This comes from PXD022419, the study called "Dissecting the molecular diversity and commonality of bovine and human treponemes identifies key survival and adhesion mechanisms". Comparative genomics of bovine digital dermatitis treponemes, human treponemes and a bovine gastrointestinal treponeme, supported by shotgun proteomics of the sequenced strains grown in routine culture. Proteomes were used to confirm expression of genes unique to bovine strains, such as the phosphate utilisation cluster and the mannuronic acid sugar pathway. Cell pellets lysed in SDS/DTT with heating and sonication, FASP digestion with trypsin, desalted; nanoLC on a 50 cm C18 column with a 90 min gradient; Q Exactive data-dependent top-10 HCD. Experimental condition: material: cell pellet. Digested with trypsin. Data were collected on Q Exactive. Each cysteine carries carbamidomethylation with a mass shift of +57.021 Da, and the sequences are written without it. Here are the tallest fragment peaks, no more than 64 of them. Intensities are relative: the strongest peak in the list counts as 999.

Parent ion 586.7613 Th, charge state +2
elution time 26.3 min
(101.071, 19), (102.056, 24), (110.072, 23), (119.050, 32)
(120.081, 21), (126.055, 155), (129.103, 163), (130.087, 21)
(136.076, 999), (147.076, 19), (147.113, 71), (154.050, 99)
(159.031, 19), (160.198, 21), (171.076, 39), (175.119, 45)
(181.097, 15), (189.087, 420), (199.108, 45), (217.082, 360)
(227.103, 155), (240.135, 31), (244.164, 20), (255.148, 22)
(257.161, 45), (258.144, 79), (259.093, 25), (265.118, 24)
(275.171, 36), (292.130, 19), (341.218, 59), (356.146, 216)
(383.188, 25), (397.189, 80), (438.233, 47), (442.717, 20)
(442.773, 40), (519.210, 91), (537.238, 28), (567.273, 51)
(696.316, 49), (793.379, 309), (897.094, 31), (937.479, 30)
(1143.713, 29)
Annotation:
- 101.071: immonium Q
- 102.056: immonium E
- 129.103: y1-H2O
- 130.087: y1-NH3
- 136.076: immonium Y
- 147.113: y1
- 189.087: a2
- 199.108: int(PE-CO)
- 217.082: b2
- 227.103: int(PE)
- 257.161: y2-H2O
- 258.144: y2-NH3
- 259.093: int(EE)
- 275.171: y2
- 292.130: int(YQ)
- 356.146: int(PEE)
- 397.189: y6++
- 438.233: y3
- 519.210: int(EYPE)
- 567.273: y4
- 696.316: y5
- 793.379: y6
Matches:
#1 SEYPEEYQK - 99%
PTMs: none | Elemental formula: C52H73N11O20 | Calculated monoisotopic mass: 1171.5033 Da | Mass error: +4.0 ppm